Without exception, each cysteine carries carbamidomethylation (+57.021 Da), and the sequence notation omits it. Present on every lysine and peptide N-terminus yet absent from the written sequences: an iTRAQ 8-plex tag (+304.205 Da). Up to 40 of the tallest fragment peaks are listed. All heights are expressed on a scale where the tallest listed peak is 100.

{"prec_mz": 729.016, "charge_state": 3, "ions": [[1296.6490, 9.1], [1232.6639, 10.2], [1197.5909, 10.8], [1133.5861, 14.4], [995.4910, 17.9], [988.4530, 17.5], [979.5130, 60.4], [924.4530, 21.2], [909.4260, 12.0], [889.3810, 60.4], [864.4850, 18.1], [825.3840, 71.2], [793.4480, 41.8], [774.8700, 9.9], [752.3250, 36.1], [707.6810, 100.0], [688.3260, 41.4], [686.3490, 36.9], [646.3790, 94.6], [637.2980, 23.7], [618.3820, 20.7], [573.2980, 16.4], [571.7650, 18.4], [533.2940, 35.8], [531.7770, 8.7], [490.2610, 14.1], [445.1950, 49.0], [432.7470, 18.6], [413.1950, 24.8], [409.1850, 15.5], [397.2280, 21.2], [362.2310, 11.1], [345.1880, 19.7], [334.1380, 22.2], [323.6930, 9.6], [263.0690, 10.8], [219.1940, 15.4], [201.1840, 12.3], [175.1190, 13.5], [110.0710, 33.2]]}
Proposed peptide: GGGGIFADM[Oxidation]AVHDLDM[Oxidation]SR
Probability: 99%
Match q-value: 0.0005
Species: Phaeodactylum tricornutum
Observed mass: 2184.026 Da
Stretches of unproven order: M9-A10, L14-D15, M16-S17
Annotated peaks: {"707.68": "prec-CH4SO+++", "646.38": "b5", "825.38": "y7-CH4SO", "889.38": "y7", "979.51": "b8", "445.20": "y7++", "793.45": "b6", "688.33": "y6-CH4SO", "752.33": "y6", "533.29": "b4", "110.07": "immonium H", "413.20": "y7-CH4SO++", "637.30": "y5", "334.14": "FAD internal", "924.45": "y8-CH4SO", "618.38": "a5", "345.19": "y3-CH4SO", "864.49": "b7", "995.49": "y9-CH4SO", "988.45": "y8", "573.30": "y5-CH4SO", "409.19": "y3", "1133.59": "b10-CH4SO", "175.12": "y1", "362.23": "b1", "1197.59": "b10", "263.07": "DM[Oxidation] internal", "774.87": "b13++", "1296.65": "b11"}

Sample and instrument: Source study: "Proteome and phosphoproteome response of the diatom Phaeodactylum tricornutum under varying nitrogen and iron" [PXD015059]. The sample is from Phaeodactylum tricornutum. Recorded for this sample: material: cells. The proteins were cleaved with trypsin. Data acquired on LTQ Orbitrap Velos.